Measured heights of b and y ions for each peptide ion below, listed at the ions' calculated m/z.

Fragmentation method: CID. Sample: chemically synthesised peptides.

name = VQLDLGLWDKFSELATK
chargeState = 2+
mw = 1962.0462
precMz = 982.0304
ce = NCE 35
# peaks
319.198/80 = y3
341.218/50 = b3
432.282/180 = y4
456.245/120 = b4
519.777/10 = y9(2+)
561.324/60 = y5
569.329/70 = b5
584.822/10 = b10(2+)
612.817/30 = y10(2+)
626.351/90 = b6
648.356/210 = y6
669.359/40 = y11(2+)
697.869/70 = y12(2+)
701.872/20 = b12(2+)
739.435/220 = b7
754.411/999 = y13(2+)
766.393/50 = b13(2+)
795.425/330 = y7
811.925/370 = y14(2+)
822.935/40 = b14(2+)
858.454/30 = b15(2+)
868.467/919 = y15(2+)
908.978/140 = b16(2+)
923.520/719 = y8
925.514/210 = b8
932.496/140 = y16(2+)
1038.547/529 = y9
1040.541/180 = b9
1168.636/50 = b10
1224.626/919 = y10
1315.704/160 = b11
1337.710/260 = y11
1394.731/899 = y12
1402.737/70 = b12
1507.816/400 = y13
1531.779/210 = b13
1622.842/160 = y14
1644.863/160 = b14
1715.900/240 = b15
1735.927/180 = y15
1816.948/50 = b16

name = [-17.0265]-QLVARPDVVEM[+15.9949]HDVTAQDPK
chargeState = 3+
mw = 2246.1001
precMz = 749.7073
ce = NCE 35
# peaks
244.166/120 = y2
551.330/20 = b5
558.288/20 = y5
579.266/30 = y10(2+)
643.788/10 = y11(2+)
659.336/30 = y6
687.845/30 = b12(2+)
693.322/10 = y12(2+)
742.856/10 = y13(2+)
758.404/20 = y7
763.410/70 = b7
794.893/70 = b14(2+)
845.417/30 = b15(2+)
848.896/20 = y15(2+)
862.478/30 = b8
873.431/50 = y8
880.935/20 = b16(2+)
944.965/40 = b17(2+)
961.547/60 = b9
962.465/30 = y17(2+)
1002.478/999 = b18(2+)
1010.490/20 = y9
1011.999/10 = y18(2+)
1090.589/60 = b10
1237.625/30 = b11

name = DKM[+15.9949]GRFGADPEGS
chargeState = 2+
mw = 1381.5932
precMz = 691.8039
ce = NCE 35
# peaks
389.167/589 = y4
391.165/10 = b3
497.724/50 = b9(2+)
504.194/40 = y5
604.287/60 = b5
610.772/250 = b11(2+)
632.252/20 = y7
634.290/150 = y12(2+)
639.283/70 = b12(2+)
751.356/30 = b6
779.321/40 = y8
808.377/10 = b7
879.414/120 = b8
992.443/70 = y10
994.441/999 = b9
1139.479/70 = y11